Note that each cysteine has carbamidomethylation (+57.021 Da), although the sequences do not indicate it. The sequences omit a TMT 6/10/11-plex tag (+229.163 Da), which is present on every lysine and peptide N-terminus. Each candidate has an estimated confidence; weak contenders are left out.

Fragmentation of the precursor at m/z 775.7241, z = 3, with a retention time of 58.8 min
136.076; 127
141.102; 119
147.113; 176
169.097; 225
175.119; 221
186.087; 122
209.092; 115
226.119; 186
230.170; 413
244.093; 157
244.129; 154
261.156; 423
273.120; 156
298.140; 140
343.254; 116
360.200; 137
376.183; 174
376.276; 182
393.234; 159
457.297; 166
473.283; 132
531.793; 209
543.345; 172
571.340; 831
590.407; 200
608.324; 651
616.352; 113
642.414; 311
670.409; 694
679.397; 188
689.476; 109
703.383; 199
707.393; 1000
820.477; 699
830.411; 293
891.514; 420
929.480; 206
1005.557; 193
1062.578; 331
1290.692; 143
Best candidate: INNVPAEGENEVNNELANR (99%)
Elemental formula: C93[13C]4H158N29[15N]O36
Mass error: -2.4 ppm
Explained intensity: 36%
Cleavages seen: 9 of 18
From protein: CYFIP-related Rac1 interactor B (CYRIB, Q9NUQ9)
Measured neutral mass: 2324.150 Da
Fragment annotation: 175.119: y1 +R, 360.200: y3 +AN, 473.283: y4 +L, 830.411: y7 +NNE, 929.480: y8 +V, 343.254: b1 +I, 457.297: b2 +N, 571.340: b3 +N, 670.409: b4 +V, 543.345: a3, 642.414: a4, 298.140: int PAE, 230.170: cleaved tag

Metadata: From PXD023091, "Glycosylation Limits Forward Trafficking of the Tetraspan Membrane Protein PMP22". organism=Homo sapiens. The study asks how N-glycosylation and ER quality control factors limit plasma membrane trafficking of PMP22 and its Charcot-Marie-Tooth disease variants. Myc-tagged wild type, glycosylation-deficient N41Q and unstable L16P PMP22 were expressed in HEK293 cells and co-immunoprecipitated with anti-myc beads; interacting proteins were quantified by TMT 6-plex against mock (untagged) controls. Sample conditions: strain: HEK293; material: cell lysate; treatment: anti-myc co-immunoprecipitation (PMP22 bait); extract: anti-myc immunoprecipitate; method: TMT 6-plex, MudPIT LC-MS/MS. The enzyme used for digestion was trypsin. Fragmentation type: HCD.